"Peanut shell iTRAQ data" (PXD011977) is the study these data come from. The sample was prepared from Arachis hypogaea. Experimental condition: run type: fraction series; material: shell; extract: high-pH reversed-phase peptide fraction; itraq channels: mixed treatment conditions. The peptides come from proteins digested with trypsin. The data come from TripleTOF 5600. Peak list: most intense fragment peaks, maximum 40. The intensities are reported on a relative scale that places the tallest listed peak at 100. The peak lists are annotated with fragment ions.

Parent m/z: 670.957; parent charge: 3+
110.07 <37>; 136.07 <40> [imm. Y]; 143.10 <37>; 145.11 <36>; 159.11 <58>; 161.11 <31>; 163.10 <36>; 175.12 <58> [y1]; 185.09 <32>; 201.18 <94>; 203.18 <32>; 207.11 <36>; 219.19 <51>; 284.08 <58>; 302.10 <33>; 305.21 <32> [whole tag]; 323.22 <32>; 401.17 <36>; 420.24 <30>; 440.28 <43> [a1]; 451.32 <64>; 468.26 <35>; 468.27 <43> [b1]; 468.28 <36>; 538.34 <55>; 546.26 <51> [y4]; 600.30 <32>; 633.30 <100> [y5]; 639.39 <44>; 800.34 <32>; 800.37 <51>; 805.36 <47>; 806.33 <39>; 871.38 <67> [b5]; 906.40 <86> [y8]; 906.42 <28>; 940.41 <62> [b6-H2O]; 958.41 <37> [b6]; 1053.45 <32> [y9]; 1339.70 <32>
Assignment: (+304.21)-YC(+57.02)DGASFTGDSQNER
Match confidence: 99%
Formula: C75[13C]7H123N24[15N]O32S | Monoisotopic mass: 2009.8692 Da | Observed mass: 2009.849 Da